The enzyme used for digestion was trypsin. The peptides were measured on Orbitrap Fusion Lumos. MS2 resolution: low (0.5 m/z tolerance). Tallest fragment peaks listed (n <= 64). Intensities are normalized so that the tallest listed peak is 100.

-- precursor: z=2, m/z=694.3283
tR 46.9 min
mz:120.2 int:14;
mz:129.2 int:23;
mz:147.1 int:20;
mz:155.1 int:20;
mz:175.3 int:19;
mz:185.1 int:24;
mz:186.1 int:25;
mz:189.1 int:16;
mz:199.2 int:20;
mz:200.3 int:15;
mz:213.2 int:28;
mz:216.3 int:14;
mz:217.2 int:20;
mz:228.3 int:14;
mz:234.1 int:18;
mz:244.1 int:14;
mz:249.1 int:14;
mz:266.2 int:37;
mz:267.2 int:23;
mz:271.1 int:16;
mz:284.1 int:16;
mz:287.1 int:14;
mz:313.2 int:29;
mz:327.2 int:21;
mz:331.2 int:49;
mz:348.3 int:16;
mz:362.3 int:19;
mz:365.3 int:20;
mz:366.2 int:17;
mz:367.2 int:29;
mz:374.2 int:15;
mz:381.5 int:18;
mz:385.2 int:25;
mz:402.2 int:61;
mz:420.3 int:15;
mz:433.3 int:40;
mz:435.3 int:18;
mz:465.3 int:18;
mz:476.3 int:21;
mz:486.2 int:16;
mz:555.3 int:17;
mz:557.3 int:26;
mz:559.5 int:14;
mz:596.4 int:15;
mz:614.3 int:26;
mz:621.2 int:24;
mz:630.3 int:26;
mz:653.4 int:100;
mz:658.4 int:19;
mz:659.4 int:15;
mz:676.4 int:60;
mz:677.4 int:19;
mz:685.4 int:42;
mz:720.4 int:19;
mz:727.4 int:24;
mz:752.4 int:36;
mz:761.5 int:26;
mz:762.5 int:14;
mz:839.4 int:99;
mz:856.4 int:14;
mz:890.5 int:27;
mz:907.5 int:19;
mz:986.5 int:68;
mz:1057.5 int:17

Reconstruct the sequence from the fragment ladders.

The neutral mass is 1386.642 Da for the 2+ precursor at m/z 694.3283.

y series | from C-terminus | start H2O + H+ (19.018):
y1 147.1: +128.1 = K/Q
y2 234.1: +87.0 = S
y3 362.3: +128.2 = K/Q
y4 433.3: +71.0 = A
y5 596.4: +163.1 = Y
y6 653.4: +57.0 = G
y7 752.4: +99.0 = V
y8 839.4: +87.0 = S
y9 986.5: +147.1 = F
y10 1057.5: +71.0 = A
Remaining mass between the last y ion and MH+: 330.1 = a gap, not read here

Reading from the N-terminal end, the b series starts at a proton (1.007):
b2 217.2: +216.2 = possibly D + T, or E + S
b3 331.2: +114.0 = N
b4 402.2: +71.0 = A

What the steps support is (216.2 Da)NAFSVGYA(K/Q)S(K/Q); they leave the rest open.

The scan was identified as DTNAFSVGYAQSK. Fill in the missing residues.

DT weighs 216.075, for the gap of 216.2.
Peptide mass: 1386.642 Da (calculated).

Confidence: 99%
Peak annotations: imm. F at 120.2, y1-H2O at 129.2, y1 at 147.1, a2 at 189.1, b2-H2O at 199.2, b2 at 217.2, y2 at 234.1, b3-H2O at 313.2, y6^2 at 327.2, b3 at 331.2, y3 at 362.3, a4 at 374.2, b4-NH3 at 385.2, b4 at 402.2, y8^2 at 420.3, y4 at 433.3, y5 at 596.4, y6 at 653.4, parent-H2O^2 at 685.4, y7 at 752.4, y8 at 839.4, y9 at 986.5, y10 at 1057.5